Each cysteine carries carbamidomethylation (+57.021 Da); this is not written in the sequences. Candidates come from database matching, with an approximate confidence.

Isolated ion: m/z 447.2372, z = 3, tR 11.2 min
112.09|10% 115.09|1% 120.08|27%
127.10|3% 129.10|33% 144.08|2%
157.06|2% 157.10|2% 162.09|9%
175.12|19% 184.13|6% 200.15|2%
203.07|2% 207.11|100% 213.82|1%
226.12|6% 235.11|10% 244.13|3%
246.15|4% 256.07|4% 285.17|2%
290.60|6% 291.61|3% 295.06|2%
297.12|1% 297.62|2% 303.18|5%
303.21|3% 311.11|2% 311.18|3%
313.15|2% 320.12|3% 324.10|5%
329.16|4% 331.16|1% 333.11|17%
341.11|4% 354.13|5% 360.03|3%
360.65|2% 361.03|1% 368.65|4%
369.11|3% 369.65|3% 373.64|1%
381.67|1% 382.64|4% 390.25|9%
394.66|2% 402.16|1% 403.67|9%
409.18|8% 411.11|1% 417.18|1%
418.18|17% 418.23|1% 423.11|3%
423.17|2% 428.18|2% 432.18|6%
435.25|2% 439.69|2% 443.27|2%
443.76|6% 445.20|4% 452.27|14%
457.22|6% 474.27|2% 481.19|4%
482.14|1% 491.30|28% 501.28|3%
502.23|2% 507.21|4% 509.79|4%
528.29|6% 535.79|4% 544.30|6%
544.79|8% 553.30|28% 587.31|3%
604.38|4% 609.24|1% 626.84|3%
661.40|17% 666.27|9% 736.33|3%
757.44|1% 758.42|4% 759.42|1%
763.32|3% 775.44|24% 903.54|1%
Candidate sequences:
1. SFSDKNGLTSKR	0.99
Elemental formula: C56H94N18O20
Monoisotopic mass: 1338.6892 Da
Precursor error: +0.4 ppm
Share of listed intensity explained: 58%
Cleavages seen: 11 of 11
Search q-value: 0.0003
Source protein: Galanin peptides (GAL, P22466)
Ion assignments: a2 at 207.11, y10++ at 553.30, y4 at 491.30, Imm-F at 120.08, y7 at 775.44, y1 at 175.12, y6 at 661.40, y8++ at 452.27, Imm-R-NH3 at 112.09, b2 at 235.11, y3 at 390.25, y10-NH3++ at 544.79, y10-H2O++ at 544.30, y8-NH3++ at 443.76, y7-NH3 at 758.42, y9++ at 509.79, y4++ at 246.15, y5 at 604.38, int(SDKN) at 445.20, b7 at 736.33, y11++ at 626.84, y2 at 303.21, int(DK) at 244.13, y9-NH3++ at 501.28, int(SD) at 203.07, y8-H2O++ at 443.27, y4-NH3 at 474.27, int(SDK-H2O) at 313.15, int(SDK) at 331.16, y7-H2O at 757.44, y8 at 903.54

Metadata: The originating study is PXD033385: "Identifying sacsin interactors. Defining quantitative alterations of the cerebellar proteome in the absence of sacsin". Species in the dataset: Homo sapiens and Mus musculus. Conditions of this sample: strain: SH-SY5Y; material: SH-SY5Y cells differentiated into neurons; genotype: wild type; treatment: anti-sacsin immunoprecipitation; extract: sacsin immunoprecipitation eluate; method: Q Exactive HF. Enzymatic digestion was performed using trypsin. The method of fragmentation was HCD.